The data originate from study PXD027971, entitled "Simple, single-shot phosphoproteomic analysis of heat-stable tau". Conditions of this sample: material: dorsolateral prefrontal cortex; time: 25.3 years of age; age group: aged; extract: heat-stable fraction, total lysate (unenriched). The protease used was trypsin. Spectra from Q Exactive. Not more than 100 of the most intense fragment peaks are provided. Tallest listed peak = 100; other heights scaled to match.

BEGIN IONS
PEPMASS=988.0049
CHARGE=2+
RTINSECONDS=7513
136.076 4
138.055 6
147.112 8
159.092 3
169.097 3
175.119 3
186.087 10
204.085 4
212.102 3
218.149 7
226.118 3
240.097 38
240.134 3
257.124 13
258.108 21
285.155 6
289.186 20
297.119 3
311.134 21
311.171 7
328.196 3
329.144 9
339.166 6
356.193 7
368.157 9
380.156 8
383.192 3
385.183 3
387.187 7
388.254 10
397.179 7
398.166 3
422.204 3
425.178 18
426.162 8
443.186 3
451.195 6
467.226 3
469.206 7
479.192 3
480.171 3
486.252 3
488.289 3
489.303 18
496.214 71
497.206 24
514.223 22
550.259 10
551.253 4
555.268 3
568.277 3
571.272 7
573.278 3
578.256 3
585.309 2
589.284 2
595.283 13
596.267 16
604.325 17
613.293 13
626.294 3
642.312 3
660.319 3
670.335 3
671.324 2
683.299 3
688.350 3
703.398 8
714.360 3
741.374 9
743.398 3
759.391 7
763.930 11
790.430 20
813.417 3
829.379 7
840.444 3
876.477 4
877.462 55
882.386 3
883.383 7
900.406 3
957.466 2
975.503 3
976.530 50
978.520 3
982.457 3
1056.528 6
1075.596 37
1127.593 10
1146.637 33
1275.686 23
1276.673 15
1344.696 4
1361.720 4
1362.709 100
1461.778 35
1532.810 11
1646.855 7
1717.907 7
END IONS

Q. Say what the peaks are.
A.
- 147.11: y(1)
- 186.09: AN internal
- 218.15: y(2)
- 240.10: b(2)-H2O
- 257.12: ANA internal
- 258.11: b(2)
- 285.16: NAV internal
- 289.19: y(3)
- 311.13: b(3)-H2O
- 329.14: b(3)
- 356.19: ANAV internal
- 385.18: QANA internal
- 387.19: AVSE internal
- 388.25: y(4)
- 425.18: b(4)-H2O
- 426.16: b(4)-NH3
- 443.19: b(4)
- 489.30: y(5)
- 496.21: b(5)-H2O
- 514.22: b(5)
- 595.28: b(6)-H2O
- 596.27: b(6)-NH3
- 604.33: y(6)
- 613.29: b(6)
- 683.30: b(7)-NH3
- 703.40: y(7)
- 790.43: y(8)
- 877.46: y(9)
- 882.39: b(9)-H2O
- 883.38: b(9)-NH3
- 900.41: b(9)
- 976.53: y(10)
- 982.46: b(10)-NH3
- 1075.60: y(11)
- 1146.64: y(12)
- 1275.69: y(13)
- 1344.70: y(14)-H2O
- 1362.71: y(14)
- 1461.78: y(15)
- 1532.81: y(16)
- 1646.86: y(17)
- 1717.91: y(18)

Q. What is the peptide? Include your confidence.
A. EQANAVSEAVVSSVN(deam)TVAAK
ID confidence: 0.99
Alternative assignments: none in contention

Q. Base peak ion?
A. The ion at m/z 1362.709 is y(14), corresponding to the last 14 residues (SEAVVSSVNTVAAK), charge 1+.

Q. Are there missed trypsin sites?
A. It has none.

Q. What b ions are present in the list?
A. b2, b3, b4, b5, b6 and b9.

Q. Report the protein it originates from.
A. Gamma-synuclein (SNCG, A0A5F7ZBE0, Macaca mulatta), residues 178 to 197; it is shared, with other genes numbering 1.